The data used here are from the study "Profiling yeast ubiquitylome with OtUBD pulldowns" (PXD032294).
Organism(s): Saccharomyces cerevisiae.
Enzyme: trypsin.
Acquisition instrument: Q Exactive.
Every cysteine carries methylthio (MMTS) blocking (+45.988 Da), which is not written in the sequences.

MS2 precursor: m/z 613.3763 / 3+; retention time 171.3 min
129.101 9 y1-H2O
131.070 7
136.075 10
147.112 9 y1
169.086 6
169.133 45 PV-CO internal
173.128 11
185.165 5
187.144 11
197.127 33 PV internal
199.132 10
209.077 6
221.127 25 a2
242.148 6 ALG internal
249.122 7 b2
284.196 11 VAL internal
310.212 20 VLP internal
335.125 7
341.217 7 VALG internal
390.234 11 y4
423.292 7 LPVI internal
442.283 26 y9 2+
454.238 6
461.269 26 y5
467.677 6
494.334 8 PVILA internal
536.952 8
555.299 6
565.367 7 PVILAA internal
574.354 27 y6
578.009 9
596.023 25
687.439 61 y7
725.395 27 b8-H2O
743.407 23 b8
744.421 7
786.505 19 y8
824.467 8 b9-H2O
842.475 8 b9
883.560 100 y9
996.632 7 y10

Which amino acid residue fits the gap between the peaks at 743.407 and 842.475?
A residue mass of 99.068, that of valine (V), matches the observed gap of 99.068.

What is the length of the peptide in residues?
A total of 19 residues.

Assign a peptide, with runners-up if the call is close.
{"TFGPVALGVLPVILAAATK": 0.99}

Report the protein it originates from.
Uncharacterized protein YNR040W (YNR040W, P53736), residues 89 to 107.

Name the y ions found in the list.
y1, y4, y5, y6, y7, y8, y9 and y10.

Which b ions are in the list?
b2, b8 and b9.